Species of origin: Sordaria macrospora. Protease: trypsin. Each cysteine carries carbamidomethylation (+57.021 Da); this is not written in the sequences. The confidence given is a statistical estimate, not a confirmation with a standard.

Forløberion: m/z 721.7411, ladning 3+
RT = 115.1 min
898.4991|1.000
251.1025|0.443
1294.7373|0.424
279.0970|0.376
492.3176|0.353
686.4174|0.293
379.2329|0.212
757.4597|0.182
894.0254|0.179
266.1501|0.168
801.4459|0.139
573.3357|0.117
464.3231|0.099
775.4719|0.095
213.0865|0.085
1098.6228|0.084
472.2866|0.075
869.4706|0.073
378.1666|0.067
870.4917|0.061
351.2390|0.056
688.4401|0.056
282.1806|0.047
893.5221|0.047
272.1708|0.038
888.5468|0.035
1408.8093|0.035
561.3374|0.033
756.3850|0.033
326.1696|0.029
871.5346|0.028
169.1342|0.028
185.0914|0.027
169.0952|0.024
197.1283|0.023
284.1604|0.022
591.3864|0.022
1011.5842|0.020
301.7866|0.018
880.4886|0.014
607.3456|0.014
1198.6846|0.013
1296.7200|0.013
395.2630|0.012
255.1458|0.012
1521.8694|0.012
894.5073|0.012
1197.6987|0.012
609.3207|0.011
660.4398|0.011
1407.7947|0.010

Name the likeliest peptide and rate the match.
DYVPPALLPVSIPDLTSLPR, confident

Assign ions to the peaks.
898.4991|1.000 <y8>
251.1025|0.443 <a2>
1294.7373|0.424 <y12>
279.0970|0.376 <b2>
492.3176|0.353 <int(PPALL)>
686.4174|0.293 <y6>
379.2329|0.212 <int(PPAL)>
757.4597|0.182 <?>
894.0254|0.179 <?>
266.1501|0.168 <int(PPA)>
801.4459|0.139 <y7>
573.3357|0.117 <y5>
464.3231|0.099 <?>
775.4719|0.095 <?>
213.0865|0.085 <int(PD)>
1098.6228|0.084 <y10>
472.2866|0.075 <y4>
869.4706|0.073 <b8>
378.1666|0.067 <b3>
870.4917|0.061 <?>
351.2390|0.056 <?>
688.4401|0.056 <?>
282.1806|0.047 <int(PAL)>
893.5221|0.047 <y17 2+>
272.1708|0.038 <y2>
888.5468|0.035 <?>
1408.8093|0.035 <?>
561.3374|0.033 <?>
756.3850|0.033 <b7>
326.1696|0.029 <int(IPD)>
871.5346|0.028 <?>
169.1342|0.028 <int(VP-CO)>
185.0914|0.027 <int(PD-CO)>
169.0952|0.024 <int(PA)>
197.1283|0.023 <int(VP)>
284.1604|0.022 <int(PVS)>
591.3864|0.022 <int(PALLPV)>
1011.5842|0.020 <y9>
301.7866|0.018 <?>
880.4886|0.014 <y8-H2O>
607.3456|0.014 <?>
1198.6846|0.013 <?>
1296.7200|0.013 <?>
395.2630|0.012 <int(PALL)>
255.1458|0.012 <y2-NH3>
1521.8694|0.012 <?>
894.5073|0.012 <?>
1197.6987|0.012 <y11>
609.3207|0.011 <int(PVSIPD)>
660.4398|0.011 <?>
1407.7947|0.010 <?>

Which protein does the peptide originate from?
RNA polymerase II subunit B1 CTD phosphatase RPAP2 homolog (SMACR_07375, A0A8S8ZQC7), residues 40 to 59.

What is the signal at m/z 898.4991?
At m/z 898.4991 the ion is y8, which denotes the last 8 residues (PDLTSLPR), charge 1+.

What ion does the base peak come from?
m/z 898.4991 corresponds to y8, i.e. the last 8 residues (PDLTSLPR), charge 1+.

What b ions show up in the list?
b2, b3, b7 and b8.